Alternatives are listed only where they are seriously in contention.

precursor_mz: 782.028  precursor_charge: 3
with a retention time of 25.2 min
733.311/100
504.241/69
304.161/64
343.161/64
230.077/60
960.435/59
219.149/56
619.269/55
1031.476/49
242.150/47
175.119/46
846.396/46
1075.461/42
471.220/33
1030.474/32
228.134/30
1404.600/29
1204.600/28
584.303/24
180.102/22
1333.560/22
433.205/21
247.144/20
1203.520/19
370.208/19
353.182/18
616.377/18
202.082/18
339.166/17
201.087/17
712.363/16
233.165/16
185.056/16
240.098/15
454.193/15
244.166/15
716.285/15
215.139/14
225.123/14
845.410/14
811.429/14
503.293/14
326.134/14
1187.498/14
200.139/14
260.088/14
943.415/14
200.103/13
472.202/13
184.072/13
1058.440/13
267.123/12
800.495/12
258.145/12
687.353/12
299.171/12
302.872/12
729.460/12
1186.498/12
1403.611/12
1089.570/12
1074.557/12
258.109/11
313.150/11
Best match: NDLQLQVQ[Deamidated]AEQDNLNDAEER at M+1, probability 90%
Share of listed intensity explained: 63%
From protein: Myosin-6 (Myh6, Q02566)
Position in protein: 887-906
Order taken from the database: N1-D2, A9-E10
Annotation: {"733.311": "y6", "504.241": "y4", "304.161": "y2", "343.161": "b3", "230.077": "b2", "960.435": "y8", "619.269": "y5", "242.150": "LQ internal", "175.119": "y1", "846.396": "y7", "1075.461": "y9", "471.220": "b4", "228.134": "QV internal", "584.303": "b5", "433.205": "y3", "1203.520": "y10", "370.208": "QLQ internal", "202.082": "a2", "201.087": "Q[Deamidated]A internal", "712.363": "b6", "240.098": "EQ-H2O internal", "454.193": "b4-NH3", "716.285": "y6-NH3", "811.429": "b7", "326.134": "b3-NH3", "1187.498": "y10-NH3 M+1", "200.139": "QV-CO internal", "943.415": "y8-NH3", "1058.440": "y9-NH3", "1186.498": "y10-NH3", "1403.611": "y12", "258.109": "EQ internal"}

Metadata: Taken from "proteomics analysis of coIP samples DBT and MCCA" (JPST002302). The sample derives from Mus musculus. Co-immunoprecipitation proteomics from mouse hearts to examine interaction partners of BCKDH complex component DBT and of MCCA in wild type versus mitolnc-deficient mice. Specific antibody pull-downs are compared with IgG control pull-downs, with three biological replicates per group, each analysed as several runs. Protease: trypsin. For these measurements the instrument was Q Exactive and fragmentation was done by HCD.